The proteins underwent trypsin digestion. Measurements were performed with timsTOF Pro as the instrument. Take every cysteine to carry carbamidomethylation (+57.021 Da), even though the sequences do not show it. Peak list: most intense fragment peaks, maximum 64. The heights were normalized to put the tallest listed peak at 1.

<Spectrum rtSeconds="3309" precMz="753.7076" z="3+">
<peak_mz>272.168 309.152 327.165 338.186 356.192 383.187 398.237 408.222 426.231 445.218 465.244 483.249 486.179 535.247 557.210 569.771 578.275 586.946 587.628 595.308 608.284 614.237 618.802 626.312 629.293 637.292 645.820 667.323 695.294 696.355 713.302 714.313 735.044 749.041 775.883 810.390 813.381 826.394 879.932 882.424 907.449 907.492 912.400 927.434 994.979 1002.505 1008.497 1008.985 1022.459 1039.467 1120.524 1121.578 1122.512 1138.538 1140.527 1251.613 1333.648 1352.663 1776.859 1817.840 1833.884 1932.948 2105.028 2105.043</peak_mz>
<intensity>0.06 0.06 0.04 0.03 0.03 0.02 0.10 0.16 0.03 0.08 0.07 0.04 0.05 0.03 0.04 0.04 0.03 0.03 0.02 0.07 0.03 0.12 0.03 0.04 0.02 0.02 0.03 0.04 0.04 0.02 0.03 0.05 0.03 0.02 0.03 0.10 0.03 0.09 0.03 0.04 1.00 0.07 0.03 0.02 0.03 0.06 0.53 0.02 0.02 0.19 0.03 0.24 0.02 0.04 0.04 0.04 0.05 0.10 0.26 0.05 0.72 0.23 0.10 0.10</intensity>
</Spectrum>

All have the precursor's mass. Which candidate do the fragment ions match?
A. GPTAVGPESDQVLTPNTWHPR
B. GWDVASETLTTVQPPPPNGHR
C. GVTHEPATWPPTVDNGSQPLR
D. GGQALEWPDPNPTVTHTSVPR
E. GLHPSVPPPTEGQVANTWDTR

A

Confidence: confident
Ions assigned: 272.168 y2, 309.152 b4-H2O, 327.165 b4, 398.237 a5, 408.222 b5-H2O, 426.231 b5, 445.218 y7-H2O++, 465.244 b6-H2O, 483.249 b6, 578.275 y4-NH3, 595.308 y4, 696.355 y5, 775.883 y13++, 810.390 y6, 879.932 y15-H2O++, 907.449 y7, 1002.505 y18++, 1008.497 y8, 1039.467 b11, 1120.524 b12-H2O, 1121.578 y9, 1138.538 b12, 1251.613 b13, 1352.663 b14, 1776.859 y15, 1833.884 y16, 1932.948 y17, 2105.043 y19